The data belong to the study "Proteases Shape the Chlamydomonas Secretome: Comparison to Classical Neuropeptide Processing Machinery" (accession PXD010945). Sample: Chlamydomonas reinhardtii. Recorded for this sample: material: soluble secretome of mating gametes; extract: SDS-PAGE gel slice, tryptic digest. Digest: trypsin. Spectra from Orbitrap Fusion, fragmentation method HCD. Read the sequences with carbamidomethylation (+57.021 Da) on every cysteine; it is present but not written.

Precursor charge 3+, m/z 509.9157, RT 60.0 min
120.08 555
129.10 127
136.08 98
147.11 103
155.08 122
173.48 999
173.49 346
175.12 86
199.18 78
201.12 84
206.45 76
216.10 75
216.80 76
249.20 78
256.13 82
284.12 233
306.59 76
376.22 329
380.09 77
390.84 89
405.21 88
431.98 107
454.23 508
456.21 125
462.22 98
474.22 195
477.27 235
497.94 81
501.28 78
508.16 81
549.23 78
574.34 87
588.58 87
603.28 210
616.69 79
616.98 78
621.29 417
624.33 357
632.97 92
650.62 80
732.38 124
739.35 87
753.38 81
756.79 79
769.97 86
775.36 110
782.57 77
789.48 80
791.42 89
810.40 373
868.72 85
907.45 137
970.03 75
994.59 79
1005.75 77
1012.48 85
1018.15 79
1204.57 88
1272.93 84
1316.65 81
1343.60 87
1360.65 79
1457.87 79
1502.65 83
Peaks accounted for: 120.08 = immonium F | 129.10 = y1-H2O | 147.11 = y1 | 155.08 = PG internal | 201.12 = y2-NH3 | 284.12 = PGE internal | 376.22 = y4 | 454.23 = y9++ | 456.21 = b4-H2O | 474.22 = b4 | 477.27 = y5 | 603.28 = b5-H2O | 621.29 = b5 | 624.33 = y6 | 753.38 = y7 | 775.36 = b7 | 810.40 = y8 | 907.45 = y9
Putative IDs:
1) KEDTFPGEFTTGAK [99%]
Modifications: none | Chemical formula: C68H102N16O24 | Calculated mass: 1526.7253 Da | Precursor error: -0.0 ppm | Share of listed intensity explained: 46% | Protein's organism: Chlamydomonas reinhardtii | Observed mass: 1526.725 Da | Stretches of unproven order: K1-T4, T11-A13